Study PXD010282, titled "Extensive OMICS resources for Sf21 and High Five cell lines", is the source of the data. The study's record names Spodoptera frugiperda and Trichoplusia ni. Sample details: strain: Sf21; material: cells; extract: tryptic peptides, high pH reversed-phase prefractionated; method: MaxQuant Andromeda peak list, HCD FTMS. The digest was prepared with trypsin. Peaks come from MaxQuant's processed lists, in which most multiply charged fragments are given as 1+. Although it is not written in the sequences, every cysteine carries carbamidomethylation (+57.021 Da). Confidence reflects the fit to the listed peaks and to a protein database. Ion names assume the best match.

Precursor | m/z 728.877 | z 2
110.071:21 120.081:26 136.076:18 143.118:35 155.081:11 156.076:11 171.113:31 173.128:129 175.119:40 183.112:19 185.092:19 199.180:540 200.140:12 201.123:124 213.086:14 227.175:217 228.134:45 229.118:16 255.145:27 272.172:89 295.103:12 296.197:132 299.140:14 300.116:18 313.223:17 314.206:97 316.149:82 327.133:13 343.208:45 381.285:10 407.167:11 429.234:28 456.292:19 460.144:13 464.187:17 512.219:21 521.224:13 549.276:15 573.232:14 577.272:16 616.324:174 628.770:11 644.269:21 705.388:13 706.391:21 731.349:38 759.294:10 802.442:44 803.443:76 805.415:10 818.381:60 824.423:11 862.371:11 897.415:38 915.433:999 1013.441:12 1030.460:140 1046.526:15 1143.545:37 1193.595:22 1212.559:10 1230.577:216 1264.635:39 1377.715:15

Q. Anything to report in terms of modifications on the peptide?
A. No, none to report.

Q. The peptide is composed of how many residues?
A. Residue count: 13.

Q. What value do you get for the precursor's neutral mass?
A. That works out to 1455.739 Da: (m/z − 1.00728) × 2.

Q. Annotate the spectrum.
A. 173.128 is internal IS-CO, 175.119 is y1, 183.112 is internal IS-H2O, 185.092 is internal PS, 199.180 is a2, 201.123 is internal IS, 213.086 is internal DP, 227.175 is b2, 229.118 is internal LD, 255.145 is y2-NH3, 272.172 is y2, 296.197 is b3-H2O, 300.116 is internal DPS, 314.206 is b3, 316.149 is internal SLD, 343.208 is y3, 429.234 is internal ISLD, 456.292 is y4, 573.232 is internal PSDCL, 616.324 is y5, 644.269 is internal PSDCLA, 731.349 is y6, 818.381 is y7, 915.433 is y8, 1013.441 is y9-NH3, 1030.460 is y9, 1143.545 is y10, 1212.559 is y11-H2O, 1230.577 is y11

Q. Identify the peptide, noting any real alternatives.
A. IISLDPSDCLAPR (very high, 99%)

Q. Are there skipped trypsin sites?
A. It has none.

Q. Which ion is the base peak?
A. The peak at m/z 915.433 comes from y8, that is, the last 8 residues (PSDCLAPR), charge 1+.

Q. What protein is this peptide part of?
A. Splicing factor 3B subunit 3 (LOC118272436, A0A2H1W0W3, Spodoptera frugiperda), residues 616 to 628.

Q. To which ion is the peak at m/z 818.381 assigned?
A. m/z 818.381 corresponds to y7, i.e. the last 7 residues (SDCLAPR), charge 1+.